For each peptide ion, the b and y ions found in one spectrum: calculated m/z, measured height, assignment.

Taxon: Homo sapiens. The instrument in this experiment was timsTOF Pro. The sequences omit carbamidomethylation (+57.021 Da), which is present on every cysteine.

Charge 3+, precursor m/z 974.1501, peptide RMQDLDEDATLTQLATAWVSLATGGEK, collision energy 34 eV
(390.198 : 9204) [y4+]
(416.207 : 4814) [b3+]
(444.698 : 3333) [b7++]
(491.246 : 10000) [y5+]
(537.730 : 5928) [b9++]
(562.283 : 3757) [y6+]
(588.253 : 4602) [b10++]
(645.838 : 5078) [y13++]
(675.367 : 6084) [y7+]
(695.319 : 2539) [b12++]
(702.380 : 2856) [y14++]
(759.345 : 4814) [b6+]
(762.399 : 2487) [y8+]
(815.891 : 4656) [b14++]
(816.933 : 2169) [y16++]
(851.409 : 6719) [b15++]
(861.468 : 3757) [y9+]
(873.475 : 4868) [y17++]
(901.933 : 2856) [b16++]
(937.452 : 3333) [b17++]
(959.518 : 2751) [y19++]
(1030.491 : 3599) [b18++]
(1047.547 : 5713) [y10+]
(1080.026 : 5024) [b19++]
(1118.584 : 4233) [y11+]
(1180.084 : 5024) [b21++]
(1219.632 : 1958) [y12+]
(1323.147 : 3491) [b25++]

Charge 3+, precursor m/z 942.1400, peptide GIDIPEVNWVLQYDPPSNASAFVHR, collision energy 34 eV
(286.140 : 6191) [b3+]
(399.224 : 5615) [b4+]
(496.277 : 4258) [b5+]
(591.804 : 10000) [y11++]
(716.384 : 7485) [y6+]
(838.430 : 4580) [b8+]
(1085.549 : 2451) [y10+]
(1213.598 : 1936) [y21++]
(1270.140 : 4839) [y22++]
(1327.654 : 3162) [y23++]

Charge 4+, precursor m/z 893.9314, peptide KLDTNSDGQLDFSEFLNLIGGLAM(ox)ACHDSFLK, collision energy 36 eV
(242.186 : 404) [b2+]
(260.197 : 5146) [y2+]
(357.213 : 2793) [b3+]
(416.196 : 2390) [b8++]
(458.261 : 1654) [b4+]
(480.225 : 1177) [b9++]
(494.297 : 2832) [y4+]
(536.767 : 4229) [b10++]
(562.747 : 4229) [y9++]
(572.304 : 3567) [b5+]
(594.281 : 7832) [b11++]
(609.324 : 3494) [y5+]
(654.807 : 4043) [y11++]
(659.336 : 2059) [b6+]
(667.815 : 2905) [b12++]
(683.318 : 3162) [y12++]
(711.331 : 3750) [b13++]
(711.829 : 10000) [y13++]
(746.383 : 2354) [y6+]
(768.371 : 3970) [y14++]
(774.363 : 5405) [b7+]
(775.852 : 4485) [b14++]
(824.913 : 4448) [y15++]
(831.384 : 2427) [b8+]
(849.386 : 6689) [b15++]
(881.934 : 6104) [y16++]
(905.928 : 1654) [b16++]
(906.414 : 4265) [y7+]
(938.476 : 2427) [y17++]
(959.443 : 2242) [b9+]
(962.950 : 2279) [b17++]
(977.451 : 1875) [y8+]
(1012.011 : 3235) [y18++]
(1019.492 : 3235) [b18++]
(1072.527 : 6689) [b10+]
(1076.532 : 4229) [y19++]
(1120.048 : 3713) [y20++]
(1124.486 : 2021) [y9+]
(1187.554 : 3162) [b11+]
(1193.582 : 2096) [y21++]
(1251.096 : 2610) [y22++]
(1307.638 : 2463) [y23++]
(1308.608 : 1360) [y11+]
(1334.622 : 2610) [b12+]
(1421.654 : 1948) [b13+]
(1422.650 : 1765) [y13+]

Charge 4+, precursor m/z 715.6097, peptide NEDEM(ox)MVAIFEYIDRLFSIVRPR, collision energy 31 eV
(359.120 : 5957) [b3+]
(488.162 : 8438) [b4+]
(635.198 : 7021) [b5+]
(936.344 : 3049) [b8+]
(962.544 : 638) [y15++]
(998.062 : 2411) [y16++]
(1047.597 : 10000) [y17++]

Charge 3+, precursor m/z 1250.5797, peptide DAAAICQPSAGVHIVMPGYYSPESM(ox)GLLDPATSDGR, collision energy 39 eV
(329.146 : 7197) [b4+]
(442.230 : 5684) [b5+]
(535.247 : 2273) [y5+]
(703.337 : 7729) [y7+]
(730.319 : 1591) [b7+]
(818.364 : 4697) [y8+]
(914.404 : 5000) [b9+]
(1051.495 : 4546) [b20++]
(1251.575 : 10000) [b24++]
(1391.674 : 4773) [b14+]
(1418.668 : 4167) [y27++]

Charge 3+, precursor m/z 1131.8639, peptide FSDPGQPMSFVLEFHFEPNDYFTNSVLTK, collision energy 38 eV
(248.160 : 7690) [y2+]
(350.135 : 5981) [b3+]
(632.267 : 5811) [b6+]
(699.849 : 8374) [y12++]
(947.393 : 3760) [b9+]
(1103.999 : 7178) [b19++]
(1267.616 : 10000) [y21++]
(1381.662 : 5728) [y23++]

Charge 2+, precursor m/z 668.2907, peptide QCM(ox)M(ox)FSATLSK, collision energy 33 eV
(234.145 : 10000) [y2+]
(347.229 : 6699) [y3+]
(448.277 : 9150) [y4+]
(519.314 : 4246) [y5+]
(606.346 : 8398) [y6+]
(730.236 : 1887) [b5+]
(753.414 : 4434) [y7+]
(817.268 : 7266) [b6+]
(900.450 : 7734) [y8+]